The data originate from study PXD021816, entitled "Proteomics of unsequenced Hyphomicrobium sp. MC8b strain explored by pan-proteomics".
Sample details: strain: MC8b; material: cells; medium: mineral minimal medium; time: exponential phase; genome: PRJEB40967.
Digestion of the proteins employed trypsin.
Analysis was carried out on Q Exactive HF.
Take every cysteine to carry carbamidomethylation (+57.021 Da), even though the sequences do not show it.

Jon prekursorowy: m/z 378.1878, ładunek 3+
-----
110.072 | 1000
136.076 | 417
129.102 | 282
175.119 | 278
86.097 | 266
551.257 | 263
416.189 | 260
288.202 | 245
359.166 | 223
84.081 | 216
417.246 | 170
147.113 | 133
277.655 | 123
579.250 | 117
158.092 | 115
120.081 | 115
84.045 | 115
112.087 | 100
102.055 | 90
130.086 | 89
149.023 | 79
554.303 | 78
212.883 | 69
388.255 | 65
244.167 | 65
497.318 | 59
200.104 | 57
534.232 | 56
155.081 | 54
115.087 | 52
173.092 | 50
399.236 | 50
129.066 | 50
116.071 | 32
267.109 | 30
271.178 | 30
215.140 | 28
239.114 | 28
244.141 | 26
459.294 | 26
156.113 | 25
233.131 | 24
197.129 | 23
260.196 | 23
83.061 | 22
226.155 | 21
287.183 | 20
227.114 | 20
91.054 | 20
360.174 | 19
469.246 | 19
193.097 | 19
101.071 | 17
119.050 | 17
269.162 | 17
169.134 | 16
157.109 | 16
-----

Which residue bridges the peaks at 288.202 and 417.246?
Gap: 129.044 | Match: glutamate (E) | Residue mass: 129.043

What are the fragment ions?
175.119 is y1, 288.202 is y2, 417.246 is y3, 554.303 is y4, 277.655 is y4²⁺, 244.141 is b2, 359.166 is b3, 416.189 is b4, 579.250 is b5, 157.109 is y1-H2O, 158.092 is y1-NH3, 271.178 is y2-NH3, 399.236 is y3-H2O, 227.114 is b2-NH3, 551.257 is a5, 239.114 is internal-HE-CO, 267.109 is internal-HE, 84.045 is immonium E-H2O, 86.097 is immonium L/I, 102.055 is immonium E, 110.072 is immonium H, 112.087 is immonium R-NH3, 136.076 is immonium Y

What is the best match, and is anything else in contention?
RSDGYHELR - confident

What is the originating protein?
4-diphosphocytidyl-2-C-methyl-D-erythritol kinase (ispE, A0A1I7NQE9, Hyphomicrobium facile), residues 22 to 30 (shared; other genes: 1).